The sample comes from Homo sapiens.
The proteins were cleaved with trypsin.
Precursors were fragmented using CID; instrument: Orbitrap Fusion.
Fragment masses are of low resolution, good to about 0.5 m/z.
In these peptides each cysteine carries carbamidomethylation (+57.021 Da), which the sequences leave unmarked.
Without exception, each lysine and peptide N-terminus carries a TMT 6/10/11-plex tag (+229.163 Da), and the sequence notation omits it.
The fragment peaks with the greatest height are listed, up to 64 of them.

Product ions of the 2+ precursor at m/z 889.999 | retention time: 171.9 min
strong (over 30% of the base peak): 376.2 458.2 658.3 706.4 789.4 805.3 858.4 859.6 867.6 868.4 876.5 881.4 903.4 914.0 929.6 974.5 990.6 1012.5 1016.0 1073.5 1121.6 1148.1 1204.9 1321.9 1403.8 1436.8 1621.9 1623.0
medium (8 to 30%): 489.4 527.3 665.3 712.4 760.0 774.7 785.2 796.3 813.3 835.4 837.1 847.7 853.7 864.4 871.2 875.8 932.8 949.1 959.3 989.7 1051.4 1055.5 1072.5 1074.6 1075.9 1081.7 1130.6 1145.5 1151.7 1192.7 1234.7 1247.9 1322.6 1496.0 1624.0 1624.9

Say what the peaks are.
y1+ +K (376.2) | y2+ +L (489.4) | y4+ +GC (706.4) | y5+ +V (805.3) | y6+ +A (876.5) | y7+ +N (990.6) | y8+ +M (1121.6) | y9+ +L (1234.7) | y10+ +S (1321.9) | y11+ +D (1436.8) | b2+ +ID (458.2) | b4+ +SL (658.3) | b5+ +M (789.4) | b6+ +N (903.4) | b7+ +A (974.5) | b8+ +V (1073.5) | b9+ +G (1130.6) | b11+ +CL (1403.8) | b3-H2O+ (527.3) | b8-H2O+ (1055.5) | b8+ M+1 (1074.6)

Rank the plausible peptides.
IDSLMNAVGCLK 0.99

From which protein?
Outer dense fiber protein 2 (ODF2, Q5BJF6), residues 127 to 138.

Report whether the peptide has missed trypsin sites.
None.